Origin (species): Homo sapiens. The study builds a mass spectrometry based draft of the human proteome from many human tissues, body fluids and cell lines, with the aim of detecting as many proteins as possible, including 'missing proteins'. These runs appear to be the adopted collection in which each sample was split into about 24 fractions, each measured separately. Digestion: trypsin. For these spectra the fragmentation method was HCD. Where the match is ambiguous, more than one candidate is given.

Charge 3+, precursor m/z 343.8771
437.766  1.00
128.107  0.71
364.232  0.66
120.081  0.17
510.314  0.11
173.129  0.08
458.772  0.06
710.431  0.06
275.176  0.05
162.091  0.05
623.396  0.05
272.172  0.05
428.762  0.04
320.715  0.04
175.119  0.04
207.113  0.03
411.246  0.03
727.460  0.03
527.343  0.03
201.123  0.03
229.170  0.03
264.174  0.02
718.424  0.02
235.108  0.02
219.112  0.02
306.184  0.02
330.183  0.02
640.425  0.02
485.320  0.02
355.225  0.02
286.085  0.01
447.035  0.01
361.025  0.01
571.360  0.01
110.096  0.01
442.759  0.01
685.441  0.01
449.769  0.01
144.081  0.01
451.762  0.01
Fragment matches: 175.119: y1+ +R | 272.172: y2+ +P | 527.343: y4+ +VR | 264.174: y4++ | 640.425: y5+ +I | 320.715: y5++ | 727.460: y6+ +S | 364.232: y6++ | 437.766: y7++ +F | 411.246: y3-NH3+ | 510.314: y4-NH3+ | 623.396: y5-NH3+ | 710.431: y6-NH3+ | 355.225: y6-H2O++ | 428.762: y7-H2O++ | 128.107: a1+ | 275.176: a2+ | 173.129: internal-SI-CO | 201.123: internal-SI | 207.113: internal-FS-CO | 235.108: internal-FS | 120.081: imm. F
Proposed peptide: (+42.01)-LFSIVRPR 99%
Elemental formula: C48H80N14O11; Precursor error: -3.5 ppm; Matched intensity: 90%; Bonds covered: 6 of 7; Taxon: Homo sapiens; Neutral mass: 1028.609 Da; Order not fixed by the main ion series: V5-R6